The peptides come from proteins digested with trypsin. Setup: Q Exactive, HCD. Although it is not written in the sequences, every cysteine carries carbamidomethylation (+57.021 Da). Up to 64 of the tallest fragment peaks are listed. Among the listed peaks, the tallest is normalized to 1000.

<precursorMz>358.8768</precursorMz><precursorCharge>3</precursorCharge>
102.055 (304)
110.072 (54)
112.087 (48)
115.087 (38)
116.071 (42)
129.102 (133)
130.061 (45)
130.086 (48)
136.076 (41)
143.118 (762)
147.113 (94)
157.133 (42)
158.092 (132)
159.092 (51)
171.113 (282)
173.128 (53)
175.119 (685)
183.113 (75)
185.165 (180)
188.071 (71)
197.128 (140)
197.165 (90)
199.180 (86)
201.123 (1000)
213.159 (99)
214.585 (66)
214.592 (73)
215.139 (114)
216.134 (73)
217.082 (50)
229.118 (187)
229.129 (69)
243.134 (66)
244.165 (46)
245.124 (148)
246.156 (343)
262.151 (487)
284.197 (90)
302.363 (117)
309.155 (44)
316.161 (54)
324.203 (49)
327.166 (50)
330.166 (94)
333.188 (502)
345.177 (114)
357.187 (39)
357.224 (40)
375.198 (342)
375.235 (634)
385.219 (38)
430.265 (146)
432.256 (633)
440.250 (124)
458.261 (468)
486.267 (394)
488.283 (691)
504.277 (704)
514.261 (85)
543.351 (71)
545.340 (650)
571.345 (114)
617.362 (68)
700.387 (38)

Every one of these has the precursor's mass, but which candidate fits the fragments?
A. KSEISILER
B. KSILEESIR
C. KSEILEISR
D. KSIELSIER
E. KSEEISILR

Candidate C.

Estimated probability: 0.99
Ion assignments:
* 102.055 = immonium E
* 112.087 = immonium R-NH3
* 158.092 = y1-NH3
* 175.119 = y1
* 216.134 = b2
* 245.124 = y2-NH3
* 262.151 = y2
* 327.166 = b3-H2O
* 330.166 = int(SEI)
* 345.177 = b3
* 357.224 = y3-H2O
* 375.235 = y3
* 430.265 = a4
* 440.250 = b4-H2O
* 458.261 = b4
* 486.267 = y4-H2O
* 504.277 = y4
* 543.351 = a5
* 571.345 = b5
* 617.362 = y5
* 700.387 = b6